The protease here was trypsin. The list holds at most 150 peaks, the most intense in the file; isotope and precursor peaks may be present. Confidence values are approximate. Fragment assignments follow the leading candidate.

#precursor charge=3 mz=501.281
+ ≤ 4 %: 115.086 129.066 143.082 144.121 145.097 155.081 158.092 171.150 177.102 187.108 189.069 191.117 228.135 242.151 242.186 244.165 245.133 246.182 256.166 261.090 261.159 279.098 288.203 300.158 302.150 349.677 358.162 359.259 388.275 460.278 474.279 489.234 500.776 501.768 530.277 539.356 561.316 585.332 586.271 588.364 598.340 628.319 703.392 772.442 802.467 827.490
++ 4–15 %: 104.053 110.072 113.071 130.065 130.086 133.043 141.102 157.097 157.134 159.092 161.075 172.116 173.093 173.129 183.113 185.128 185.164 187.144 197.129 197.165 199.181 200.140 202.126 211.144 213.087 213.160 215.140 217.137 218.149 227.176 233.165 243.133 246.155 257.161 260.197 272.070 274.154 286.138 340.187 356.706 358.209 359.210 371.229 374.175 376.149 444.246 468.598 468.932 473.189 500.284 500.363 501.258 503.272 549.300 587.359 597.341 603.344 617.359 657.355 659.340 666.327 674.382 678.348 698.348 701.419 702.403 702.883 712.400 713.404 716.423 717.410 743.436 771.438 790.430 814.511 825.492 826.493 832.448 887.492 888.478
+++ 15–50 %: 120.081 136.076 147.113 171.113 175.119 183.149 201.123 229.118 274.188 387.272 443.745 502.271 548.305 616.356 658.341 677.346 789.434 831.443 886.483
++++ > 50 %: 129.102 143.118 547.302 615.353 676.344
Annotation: y1 = 175.119, y2 = 274.188, y3 = 387.272, y4 = 547.302, y4^2 = 274.154, y5 = 676.344, y6 = 789.434, y7 = 886.483, y7^2 = 443.745, b2 = 242.186, b3 = 371.229, b5 = 615.353, b6 = 712.400, b6^2 = 356.706, b7 = 825.492, y1-NH3 = 158.092, y2-NH3 = 257.161, y4-NH3 = 530.277, y5-H2O = 658.341, b5-H2O = 597.341, a5 = 587.359, int. PIE = 340.187, int. LEM = 374.175, immonium M = 104.053, immonium C(cam) = 133.043, y3 M+1 = 388.275, y7^2 M+1 = 444.246, y4 M+1 = 548.305, a5 M+1 = 588.364, b5-H2O M+1 = 598.340, b5 M+1 = 616.356, b5 M+2 = 617.359, y5-H2O M+1 = 659.340, y5 M+1 = 677.346, y5 M+2 = 678.348, b6 M+1 = 713.404, y6 M+1 = 790.430, b7 M+1 = 826.493, b7 M+2 = 827.490, y7 M+1 = 887.492
Best candidate: KLEMLPIEC[Carbamidomethyl]IVR via the M+1 peak, 90%
Chemical formula: C66H117N17O18S2 | Calculated monoisotopic mass: 1499.8204 Da | Intensity explained: 42% | Precursor neutral mass: 1500.821 Da (M+1 peak)